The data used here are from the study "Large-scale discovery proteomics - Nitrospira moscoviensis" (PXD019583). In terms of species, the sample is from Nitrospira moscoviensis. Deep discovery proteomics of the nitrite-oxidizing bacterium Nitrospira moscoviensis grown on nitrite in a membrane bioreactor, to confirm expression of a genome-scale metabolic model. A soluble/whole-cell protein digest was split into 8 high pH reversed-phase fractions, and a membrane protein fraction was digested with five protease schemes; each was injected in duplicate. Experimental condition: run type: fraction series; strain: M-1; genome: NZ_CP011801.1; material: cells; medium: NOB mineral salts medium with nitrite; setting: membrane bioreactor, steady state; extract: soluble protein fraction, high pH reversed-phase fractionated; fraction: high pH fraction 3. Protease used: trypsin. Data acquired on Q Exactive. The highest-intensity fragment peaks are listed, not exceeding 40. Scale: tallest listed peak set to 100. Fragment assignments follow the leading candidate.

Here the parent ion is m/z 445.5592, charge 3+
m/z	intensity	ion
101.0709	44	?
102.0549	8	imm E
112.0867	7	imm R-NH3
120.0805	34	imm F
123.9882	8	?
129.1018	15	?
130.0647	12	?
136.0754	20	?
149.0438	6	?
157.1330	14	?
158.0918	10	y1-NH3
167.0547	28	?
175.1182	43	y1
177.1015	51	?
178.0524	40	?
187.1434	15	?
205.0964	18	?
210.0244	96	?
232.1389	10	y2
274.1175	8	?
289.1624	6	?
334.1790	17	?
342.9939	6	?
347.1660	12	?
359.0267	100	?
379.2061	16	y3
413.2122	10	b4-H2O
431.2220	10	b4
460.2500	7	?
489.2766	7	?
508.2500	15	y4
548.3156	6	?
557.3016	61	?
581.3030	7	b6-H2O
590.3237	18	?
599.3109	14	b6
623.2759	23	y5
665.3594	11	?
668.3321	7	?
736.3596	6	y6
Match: KSNTPALDEFGR
Certainty: secure
PTMs: none | Molecular formula: C57H91N17O20 | Precursor mass error: -5.1 ppm | Intensity explained: 25% | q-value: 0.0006